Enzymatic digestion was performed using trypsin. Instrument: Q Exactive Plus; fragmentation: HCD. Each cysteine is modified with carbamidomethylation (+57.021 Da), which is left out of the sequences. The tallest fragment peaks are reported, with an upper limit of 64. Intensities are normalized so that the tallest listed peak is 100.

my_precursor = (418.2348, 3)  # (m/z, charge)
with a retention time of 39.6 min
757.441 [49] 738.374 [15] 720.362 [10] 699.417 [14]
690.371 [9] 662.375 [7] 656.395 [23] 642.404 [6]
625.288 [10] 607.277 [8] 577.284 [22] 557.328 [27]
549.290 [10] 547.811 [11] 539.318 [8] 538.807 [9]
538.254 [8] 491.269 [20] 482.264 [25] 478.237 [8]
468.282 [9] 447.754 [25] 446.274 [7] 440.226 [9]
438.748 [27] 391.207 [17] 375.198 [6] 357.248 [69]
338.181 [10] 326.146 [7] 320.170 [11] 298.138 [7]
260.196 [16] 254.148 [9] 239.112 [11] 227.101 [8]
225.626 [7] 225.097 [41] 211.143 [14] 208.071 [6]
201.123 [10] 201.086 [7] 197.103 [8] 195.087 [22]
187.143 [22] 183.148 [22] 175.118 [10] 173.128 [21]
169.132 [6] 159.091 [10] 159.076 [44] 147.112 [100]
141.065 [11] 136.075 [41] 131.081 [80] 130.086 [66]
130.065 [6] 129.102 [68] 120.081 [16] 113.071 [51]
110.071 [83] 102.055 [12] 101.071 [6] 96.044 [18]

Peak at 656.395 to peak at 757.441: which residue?
With a residue mass of 101.048, threonine (T) matches the gap of 101.046.

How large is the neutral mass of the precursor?
(m/z − 1.00728) × 3 = 1251.683 Da.

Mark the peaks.
147.112 y1 +K | 260.196 y2 +I | 357.248 y3 +P | 557.328 y5 +AE | 656.395 y6 +V | 757.441 y7 +T | 447.754 y8^2 +H | 491.269 y9^2 +S | 547.811 y10^2 +L | 159.076 b2 +GT | 129.102 y1-H2O | 130.086 y1-NH3 | 468.282 y4-H2O | 539.318 y5-H2O | 438.748 y8-H2O^2 | 482.264 y9-H2O^2 | 538.807 y10-H2O^2 | 141.065 b2-H2O | 254.148 b3-H2O | 478.237 b5-H2O | 375.198 b8-H2O^2 | 131.081 a2 | 173.128 internal-LS-CO | 183.148 internal-PI-CO | 197.103 internal-SH-CO | 201.086 internal-AE | 201.123 internal-LS | 211.143 internal-PI | 225.097 internal-SH | 227.101 internal-EP | 239.112 internal-HT | 298.138 internal-AEP | 320.170 internal-LSH-H2O | 326.146 internal-SHT | 338.181 internal-LSH | 102.055 E immonium | 110.071 H immonium

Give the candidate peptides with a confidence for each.
GTLSHTVAEPIK
Probability correct: 0.99

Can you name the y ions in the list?
y1, y2, y3, y5, y6, y7, y8, y9 and y10.

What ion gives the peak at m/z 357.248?
The peak at m/z 357.248 is the ion y3, which here means the last 3 residues (PIK), charge 1+.

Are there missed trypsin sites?
No missed cleavages.

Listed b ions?
b2.